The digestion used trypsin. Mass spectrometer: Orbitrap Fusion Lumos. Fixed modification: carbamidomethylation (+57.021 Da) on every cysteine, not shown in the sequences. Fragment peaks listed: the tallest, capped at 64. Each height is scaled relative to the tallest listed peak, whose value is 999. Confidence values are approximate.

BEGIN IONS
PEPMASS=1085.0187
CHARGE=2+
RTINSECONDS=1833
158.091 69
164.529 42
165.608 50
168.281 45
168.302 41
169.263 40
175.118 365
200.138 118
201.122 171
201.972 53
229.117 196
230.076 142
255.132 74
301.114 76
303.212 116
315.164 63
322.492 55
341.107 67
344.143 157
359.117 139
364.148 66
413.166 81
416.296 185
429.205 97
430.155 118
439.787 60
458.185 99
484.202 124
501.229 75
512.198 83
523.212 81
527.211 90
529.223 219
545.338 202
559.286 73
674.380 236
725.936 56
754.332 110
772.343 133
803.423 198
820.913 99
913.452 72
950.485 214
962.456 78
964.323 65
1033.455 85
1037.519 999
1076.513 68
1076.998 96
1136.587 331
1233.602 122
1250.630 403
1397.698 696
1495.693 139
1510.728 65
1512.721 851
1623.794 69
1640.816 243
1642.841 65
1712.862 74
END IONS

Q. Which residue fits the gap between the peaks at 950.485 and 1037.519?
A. Here the gap is 87.034, a match for serine (S) with its residue mass of 87.032.

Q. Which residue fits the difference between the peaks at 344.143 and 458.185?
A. The residue matching the gap of 114.042 is asparagine (N), residue mass 114.043.

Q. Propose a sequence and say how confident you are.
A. VEDNAKDFNVSFEEELKR
Probability correct: 99%

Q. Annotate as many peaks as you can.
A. 158.09 y1-NH3 | 175.12 y1 | 200.14 int. AK | 201.12 a2 | 229.12 b2 | 230.08 int. DN | 301.11 int. DNA | 303.21 y2 | 315.16 int. AKD | 341.11 int. EDN-H2O | 344.14 b3 | 359.12 int. EDN | 364.15 int. SFE | 416.30 y3 | 429.21 int. DNAK | 430.16 int. EDNA | 458.19 b4 | 501.23 a5 | 512.20 b5-NH3 | 529.22 b5 | 545.34 y4 | 674.38 y5 | 754.33 b7-H2O | 772.34 b7 | 803.42 y6 | 820.91 y13²⁺ | 913.45 y15²⁺ | 950.49 y7 | 962.46 y16-NH3²⁺ | 1033.46 b9 | 1037.52 y8 | 1076.51 prec-NH3²⁺ | 1136.59 y9 | 1233.60 y10-NH3 | 1250.63 y10 | 1397.70 y11 | 1495.69 y12-NH3 | 1512.72 y12 | 1623.79 y13-NH3 | 1640.82 y13